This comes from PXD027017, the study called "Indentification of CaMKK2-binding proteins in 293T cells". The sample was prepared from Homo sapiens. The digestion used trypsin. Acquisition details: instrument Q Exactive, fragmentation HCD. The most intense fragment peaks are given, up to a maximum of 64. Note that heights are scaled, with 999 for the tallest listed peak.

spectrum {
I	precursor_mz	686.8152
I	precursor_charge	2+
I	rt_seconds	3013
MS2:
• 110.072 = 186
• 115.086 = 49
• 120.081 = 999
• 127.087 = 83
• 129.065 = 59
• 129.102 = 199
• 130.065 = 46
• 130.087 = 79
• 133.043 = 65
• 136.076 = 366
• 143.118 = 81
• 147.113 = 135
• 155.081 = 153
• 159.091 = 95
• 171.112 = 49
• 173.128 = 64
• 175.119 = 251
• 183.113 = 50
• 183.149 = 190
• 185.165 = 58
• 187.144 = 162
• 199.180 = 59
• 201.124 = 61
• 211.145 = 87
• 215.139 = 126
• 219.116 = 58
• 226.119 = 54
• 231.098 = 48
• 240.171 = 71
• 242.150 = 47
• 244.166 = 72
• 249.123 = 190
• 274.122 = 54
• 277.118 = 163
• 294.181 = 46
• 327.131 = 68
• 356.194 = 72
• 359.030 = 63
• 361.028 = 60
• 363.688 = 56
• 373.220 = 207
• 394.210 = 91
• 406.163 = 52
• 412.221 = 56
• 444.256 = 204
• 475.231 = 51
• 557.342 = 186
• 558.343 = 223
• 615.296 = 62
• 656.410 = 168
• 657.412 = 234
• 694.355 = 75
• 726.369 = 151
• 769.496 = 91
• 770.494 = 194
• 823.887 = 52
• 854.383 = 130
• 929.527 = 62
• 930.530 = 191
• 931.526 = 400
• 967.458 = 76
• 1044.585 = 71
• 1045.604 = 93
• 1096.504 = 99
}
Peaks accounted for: 175.119 y1, 694.355 y5, 854.383 y6, 967.458 y7, 1096.504 y8, 277.118 b2, 406.163 b3, 475.231 y7-18^2, 249.123 a2, 120.081 immonium F, 133.043 immonium C(cam)
Top hit: FEELC[+57.0215]SD[+57.0215]LFR (prob. 0.70); alternatively other (prob. 0.30)